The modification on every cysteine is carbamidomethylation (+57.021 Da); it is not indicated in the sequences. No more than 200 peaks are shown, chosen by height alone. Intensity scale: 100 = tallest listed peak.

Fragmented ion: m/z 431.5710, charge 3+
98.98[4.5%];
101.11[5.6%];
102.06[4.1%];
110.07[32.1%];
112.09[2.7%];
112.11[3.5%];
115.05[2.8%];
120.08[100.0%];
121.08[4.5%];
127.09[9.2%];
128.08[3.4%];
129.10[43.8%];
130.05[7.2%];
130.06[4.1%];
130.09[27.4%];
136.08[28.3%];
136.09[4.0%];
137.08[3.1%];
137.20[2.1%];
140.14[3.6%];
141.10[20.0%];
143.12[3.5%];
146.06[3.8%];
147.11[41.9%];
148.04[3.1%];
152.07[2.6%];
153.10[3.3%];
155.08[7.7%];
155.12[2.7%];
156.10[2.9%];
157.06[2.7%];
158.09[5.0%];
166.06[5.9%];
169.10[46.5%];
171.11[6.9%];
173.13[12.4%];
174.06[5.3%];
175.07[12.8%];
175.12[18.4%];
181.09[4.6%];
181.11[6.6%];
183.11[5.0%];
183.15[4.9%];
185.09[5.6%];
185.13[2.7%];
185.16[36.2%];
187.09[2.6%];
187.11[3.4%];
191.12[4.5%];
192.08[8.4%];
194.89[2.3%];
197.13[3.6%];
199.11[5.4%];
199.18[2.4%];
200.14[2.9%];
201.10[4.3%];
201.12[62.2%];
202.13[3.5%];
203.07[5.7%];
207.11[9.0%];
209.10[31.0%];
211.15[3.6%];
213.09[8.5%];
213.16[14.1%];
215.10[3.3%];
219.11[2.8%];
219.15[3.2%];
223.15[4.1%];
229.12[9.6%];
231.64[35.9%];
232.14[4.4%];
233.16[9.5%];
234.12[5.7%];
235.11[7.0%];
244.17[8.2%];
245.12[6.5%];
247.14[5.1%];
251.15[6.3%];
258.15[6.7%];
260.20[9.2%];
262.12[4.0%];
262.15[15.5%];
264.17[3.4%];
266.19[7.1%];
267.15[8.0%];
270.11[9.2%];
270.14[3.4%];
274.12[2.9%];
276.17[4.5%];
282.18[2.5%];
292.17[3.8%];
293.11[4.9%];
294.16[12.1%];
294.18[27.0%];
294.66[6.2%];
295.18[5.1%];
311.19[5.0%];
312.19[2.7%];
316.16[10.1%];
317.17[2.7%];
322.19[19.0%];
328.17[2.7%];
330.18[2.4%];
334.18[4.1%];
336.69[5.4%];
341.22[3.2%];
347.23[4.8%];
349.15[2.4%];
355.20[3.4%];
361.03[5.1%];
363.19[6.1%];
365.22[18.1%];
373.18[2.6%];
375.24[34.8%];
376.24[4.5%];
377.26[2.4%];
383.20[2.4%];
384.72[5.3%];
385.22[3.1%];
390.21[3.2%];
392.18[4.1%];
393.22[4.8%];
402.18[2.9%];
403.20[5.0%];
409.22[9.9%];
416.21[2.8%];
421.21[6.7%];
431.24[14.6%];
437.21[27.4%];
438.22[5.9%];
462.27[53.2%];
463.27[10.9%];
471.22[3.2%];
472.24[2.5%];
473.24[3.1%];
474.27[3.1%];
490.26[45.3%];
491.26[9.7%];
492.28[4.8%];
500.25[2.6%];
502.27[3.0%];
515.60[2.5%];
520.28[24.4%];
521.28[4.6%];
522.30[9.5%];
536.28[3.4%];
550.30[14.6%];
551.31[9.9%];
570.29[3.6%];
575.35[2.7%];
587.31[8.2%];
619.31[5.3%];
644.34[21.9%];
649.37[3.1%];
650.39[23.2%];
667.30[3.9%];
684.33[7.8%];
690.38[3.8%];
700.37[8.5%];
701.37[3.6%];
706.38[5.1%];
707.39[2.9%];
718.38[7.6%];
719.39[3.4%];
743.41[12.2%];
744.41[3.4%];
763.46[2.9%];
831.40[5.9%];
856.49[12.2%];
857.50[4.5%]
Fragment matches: 201.12 = a2 | 490.26 = y4 | 375.24 = y3 | 110.07 = Imm-H | 437.21 = b4 | 644.34 = y6 | 322.19 = int(LAH) | 175.12 = y1 | 262.15 = y2 | 550.30 = b5 | 856.49 = y8 | 743.41 = y7 | 294.16 = y5++ | 409.22 = a4 | 491.26 = y4 M+1 | 229.12 = b2 | 522.30 = a5 | 270.11 = int(GPD) | 587.31 = y5 | 245.12 = y2-NH3 | 438.22 = b4 M+1 | 706.38 = b7 | 158.09 = y1-NH3 | 393.22 = b8-H2O++ | 376.24 = y3 M+1 | 857.50 = y8 M+1 | 570.29 = y5-NH3 | 202.13 = a2 M+1 | 744.41 = y7 M+1 | 473.24 = y4-NH3 | 649.37 = b6 | 707.39 = b7 M+1 | 219.11 = b4++ | 112.09 = Imm-R-NH3
Candidate sequences:
1) DLAHLVGPDLSR: confident
Mods: none; Molecular formula: C56H93N17O18; Monoisotopic mass: 1291.6884 Da; Precursor error: +2.1 ppm; Explained intensity: 28%; Backbone bonds with an ion: 9 of 11; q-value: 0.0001; From protein: Arginyl-tRNA--protein transferase 1 (ate-1, P90914); Organism: Caenorhabditis elegans; Precursor neutral mass: 1291.691 Da; Order not fixed by the main ion series: D1-L2, A3-H4
Probably co-isolated: KYEVPTIPAFK, 3+, precursor 431.58. Ions: 147.11 = y1 | 292.17 = b2 | 294.18 = y2 | 365.22 = y3 | 421.21 = b3 | 462.27 = y4 | 520.28 = b4 | 575.35 = y5 | 718.38 = b6

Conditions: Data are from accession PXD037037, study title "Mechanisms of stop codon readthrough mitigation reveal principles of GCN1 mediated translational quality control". The study covers Caenorhabditis elegans and Homo sapiens. Protease for the digest: trypsin. MS instrument: Q Exactive HF | fragmentation: HCD.